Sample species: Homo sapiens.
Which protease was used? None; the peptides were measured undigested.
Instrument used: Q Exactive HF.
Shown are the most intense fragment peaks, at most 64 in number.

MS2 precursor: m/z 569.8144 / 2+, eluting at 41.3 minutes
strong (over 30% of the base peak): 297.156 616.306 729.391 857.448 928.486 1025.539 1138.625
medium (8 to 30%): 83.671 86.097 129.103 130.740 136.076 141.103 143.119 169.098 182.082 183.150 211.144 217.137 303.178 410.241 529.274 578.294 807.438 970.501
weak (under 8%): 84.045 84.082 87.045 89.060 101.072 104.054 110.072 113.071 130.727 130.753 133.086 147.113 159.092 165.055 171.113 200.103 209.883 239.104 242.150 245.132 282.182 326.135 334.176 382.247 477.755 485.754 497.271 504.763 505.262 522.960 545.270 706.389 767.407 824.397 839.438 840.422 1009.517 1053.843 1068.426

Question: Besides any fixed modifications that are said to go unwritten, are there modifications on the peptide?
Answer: No.

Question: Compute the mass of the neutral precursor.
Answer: Neutral mass = 2 × (m/z − 1.00728) = 1137.614 Da.

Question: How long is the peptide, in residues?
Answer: Its length is 11 residues.

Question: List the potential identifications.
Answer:
#1 IPAQISPEGRA	99%

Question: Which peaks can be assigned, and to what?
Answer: [(1025.539, "y10"), (616.306, "y6"), (928.486, "y9"), (729.391, "y7"), (857.448, "y8"), (1138.625, "parent"), (297.156, "int. PAQ"), (529.274, "y5"), (410.241, "b4"), (86.097, "Imm-L/I"), (169.098, "int. PA"), (141.103, "int. PA-28"), (211.144, "b2"), (303.178, "y3"), (183.150, "a2"), (101.072, "Imm-Q"), (282.182, "b3"), (497.271, "int. PAQIS"), (200.103, "int. AQ"), (382.247, "a4"), (839.438, "y8-18"), (840.422, "y8-17"), (242.150, "int. QI"), (84.045, "Imm-E-18"), (504.763, "y10-17^2+")]